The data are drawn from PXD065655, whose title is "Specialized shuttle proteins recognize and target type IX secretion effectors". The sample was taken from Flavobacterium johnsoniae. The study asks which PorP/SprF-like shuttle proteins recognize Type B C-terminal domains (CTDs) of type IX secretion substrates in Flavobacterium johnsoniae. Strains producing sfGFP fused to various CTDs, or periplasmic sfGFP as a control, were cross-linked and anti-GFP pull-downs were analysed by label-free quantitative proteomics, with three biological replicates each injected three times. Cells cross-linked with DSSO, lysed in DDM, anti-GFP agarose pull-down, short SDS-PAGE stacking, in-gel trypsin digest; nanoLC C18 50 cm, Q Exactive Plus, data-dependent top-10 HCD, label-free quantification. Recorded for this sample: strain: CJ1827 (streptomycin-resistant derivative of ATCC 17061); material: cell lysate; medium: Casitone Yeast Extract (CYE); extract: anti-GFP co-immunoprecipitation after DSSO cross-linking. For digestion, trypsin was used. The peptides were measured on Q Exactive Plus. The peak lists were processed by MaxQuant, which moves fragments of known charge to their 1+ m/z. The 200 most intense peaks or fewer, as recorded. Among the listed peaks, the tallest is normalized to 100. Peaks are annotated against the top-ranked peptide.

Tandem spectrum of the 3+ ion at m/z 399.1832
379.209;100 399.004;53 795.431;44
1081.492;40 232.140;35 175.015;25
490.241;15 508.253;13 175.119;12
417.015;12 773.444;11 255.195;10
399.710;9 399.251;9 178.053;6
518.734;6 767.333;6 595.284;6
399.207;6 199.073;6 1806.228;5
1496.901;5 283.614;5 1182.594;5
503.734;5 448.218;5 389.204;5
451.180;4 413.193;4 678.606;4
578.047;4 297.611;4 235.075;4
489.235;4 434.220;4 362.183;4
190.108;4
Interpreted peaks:
175.119: y1
190.108: y3^2+
232.140: y2
362.183: y3-17
379.209: y3
448.218: y7^2+
490.241: y4-18
503.734: y8-18^2+
508.253: y4
595.284: y5
767.333: y6
1081.492: y9
Rank 1: NGEKD[Carbamidomethyl]SEFGR
Confidence: moderate
Observed mass: 1194.528 Da